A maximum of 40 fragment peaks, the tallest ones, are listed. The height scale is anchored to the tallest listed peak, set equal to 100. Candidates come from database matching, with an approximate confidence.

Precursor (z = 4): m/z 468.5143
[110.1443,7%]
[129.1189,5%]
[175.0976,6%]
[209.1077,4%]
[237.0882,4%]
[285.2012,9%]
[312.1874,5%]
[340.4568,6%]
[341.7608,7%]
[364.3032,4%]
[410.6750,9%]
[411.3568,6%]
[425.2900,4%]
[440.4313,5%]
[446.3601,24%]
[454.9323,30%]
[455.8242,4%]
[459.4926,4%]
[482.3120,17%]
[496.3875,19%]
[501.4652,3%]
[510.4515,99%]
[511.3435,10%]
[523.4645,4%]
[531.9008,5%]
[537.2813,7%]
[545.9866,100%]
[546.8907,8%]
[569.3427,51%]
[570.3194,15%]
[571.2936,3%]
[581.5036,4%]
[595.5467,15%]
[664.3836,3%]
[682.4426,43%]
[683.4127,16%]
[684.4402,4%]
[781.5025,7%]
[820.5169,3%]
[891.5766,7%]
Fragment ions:
  664.3836 y6-H2O
  537.2813 b11-NH3^2
Best hit: HVARGIADAQAVLSGLHR
Confidence: 0.60

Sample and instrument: The sample: run type: standard. The method of fragmentation was HCD. Origin: chemical peptide synthesis.